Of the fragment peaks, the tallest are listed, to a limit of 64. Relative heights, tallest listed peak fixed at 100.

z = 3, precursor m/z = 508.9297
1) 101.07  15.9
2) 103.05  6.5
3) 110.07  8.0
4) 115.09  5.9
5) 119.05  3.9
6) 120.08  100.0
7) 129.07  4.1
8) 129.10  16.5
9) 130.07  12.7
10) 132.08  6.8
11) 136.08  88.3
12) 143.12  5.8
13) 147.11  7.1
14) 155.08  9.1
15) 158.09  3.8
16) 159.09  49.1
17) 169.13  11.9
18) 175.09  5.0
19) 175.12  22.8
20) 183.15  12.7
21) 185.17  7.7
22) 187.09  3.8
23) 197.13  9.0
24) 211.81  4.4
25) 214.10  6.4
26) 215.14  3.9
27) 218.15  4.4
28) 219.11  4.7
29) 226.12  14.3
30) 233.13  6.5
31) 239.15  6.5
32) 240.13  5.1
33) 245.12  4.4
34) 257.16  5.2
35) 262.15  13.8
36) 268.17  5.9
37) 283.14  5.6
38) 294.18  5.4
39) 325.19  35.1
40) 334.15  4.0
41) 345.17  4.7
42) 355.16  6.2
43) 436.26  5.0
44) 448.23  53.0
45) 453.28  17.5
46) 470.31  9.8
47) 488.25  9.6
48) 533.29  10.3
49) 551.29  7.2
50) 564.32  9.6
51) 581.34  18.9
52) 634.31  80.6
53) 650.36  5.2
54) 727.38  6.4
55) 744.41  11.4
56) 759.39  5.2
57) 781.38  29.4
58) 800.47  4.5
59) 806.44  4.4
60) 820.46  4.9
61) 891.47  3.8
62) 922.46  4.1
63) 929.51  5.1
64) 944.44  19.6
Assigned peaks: 175.12 is y1; 262.15 is y2; 448.23 is y3; 634.31 is y4; 781.38 is y5; 944.44 is y6; 257.16 is b2; 453.28 is b4; 581.34 is b5; 744.41 is b6; 891.47 is b7; 158.09 is y1-NH3; 245.12 is y2-NH3; 239.15 is b2-H2O; 240.13 is b2-NH3; 120.08 is b2-H2O^2; 564.32 is b5-NH3; 727.38 is b6-NH3; 169.13 is int(PV-CO); 197.13 is int(PV); 226.12 is int(QP); 325.19 is int(QPV); 334.15 is int(FW); 101.07 is immonium Q; 136.08 is immonium Y; 159.09 is immonium W
Sequence: KQPVQYFWWSR
Probability: 99%
Chemical formula: C75H101N19O16; Mass error: -0.1 ppm; Bonds covered: 8 of 10; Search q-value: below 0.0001; Protein: Putative adenine deaminase YerA (yerA, O34909); Location: 136-146; Observed mass: 1523.767 Da; Order not fixed by the main ion series: K1-Q2, P3-V4

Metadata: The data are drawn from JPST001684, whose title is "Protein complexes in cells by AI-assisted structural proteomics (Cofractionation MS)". Derived from Bacillus subtilis subsp. subtilis str. 168. Recorded for this sample: strain: 168. Digestion protease: trypsin. Acquisition was done on Q Exactive.